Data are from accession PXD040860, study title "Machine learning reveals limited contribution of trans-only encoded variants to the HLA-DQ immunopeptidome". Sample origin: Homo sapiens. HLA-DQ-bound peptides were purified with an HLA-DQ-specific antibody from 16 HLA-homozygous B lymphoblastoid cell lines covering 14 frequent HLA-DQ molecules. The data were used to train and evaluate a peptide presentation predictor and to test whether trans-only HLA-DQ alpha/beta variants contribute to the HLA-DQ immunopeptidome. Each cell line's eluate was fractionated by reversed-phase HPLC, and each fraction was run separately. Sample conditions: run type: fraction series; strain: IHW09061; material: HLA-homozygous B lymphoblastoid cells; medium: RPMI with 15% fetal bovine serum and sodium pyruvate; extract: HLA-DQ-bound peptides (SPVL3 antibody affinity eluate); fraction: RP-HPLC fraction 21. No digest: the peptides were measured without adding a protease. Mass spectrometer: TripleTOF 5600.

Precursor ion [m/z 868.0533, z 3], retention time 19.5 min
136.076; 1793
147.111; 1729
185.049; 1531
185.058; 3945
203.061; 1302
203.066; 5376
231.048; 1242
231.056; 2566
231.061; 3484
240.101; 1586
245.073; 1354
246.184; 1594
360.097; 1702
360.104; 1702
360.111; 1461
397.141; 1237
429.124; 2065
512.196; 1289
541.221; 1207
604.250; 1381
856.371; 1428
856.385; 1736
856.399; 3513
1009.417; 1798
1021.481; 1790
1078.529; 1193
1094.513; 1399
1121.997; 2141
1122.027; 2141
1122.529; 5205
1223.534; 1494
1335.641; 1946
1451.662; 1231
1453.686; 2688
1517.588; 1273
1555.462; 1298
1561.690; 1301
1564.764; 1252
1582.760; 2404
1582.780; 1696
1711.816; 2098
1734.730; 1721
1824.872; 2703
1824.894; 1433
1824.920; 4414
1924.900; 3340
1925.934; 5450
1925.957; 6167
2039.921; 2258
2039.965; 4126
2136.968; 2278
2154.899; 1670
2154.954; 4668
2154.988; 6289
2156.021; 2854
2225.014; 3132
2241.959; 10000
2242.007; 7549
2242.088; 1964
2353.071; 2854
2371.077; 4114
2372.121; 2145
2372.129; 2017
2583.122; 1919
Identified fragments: y1 (147.111) | y2 (246.184) | y12 (1453.686) | y13 (1582.760) | y14 (1711.816) | y14++ (856.399) | y15 (1824.872) | y16 (1925.934) | y18 (2156.021) | y18++ (1078.529) | y19++ (1121.997) | y20 (2372.121) | b2 (231.061) | b3 (360.104) | y13-H2O (1564.764) | y19-H2O (2225.014) | b4-H2O (429.124) | a2 (203.066) | imm(Y) (136.076)
Rank 1: DDESDDTLEENRGYMEIEQSVK
How sure: 90%
Modifications: none; Molecular formula: C105H164N28O47S; Monoisotopic mass: 2601.1024 Da; Error: +13.7 ppm; Intensity explained: 30%; Bonds covered: 10 of 21; Species: Homo sapiens; Observed mass: 2601.138 Da; Residues whose order the peaks leave open: N11-S20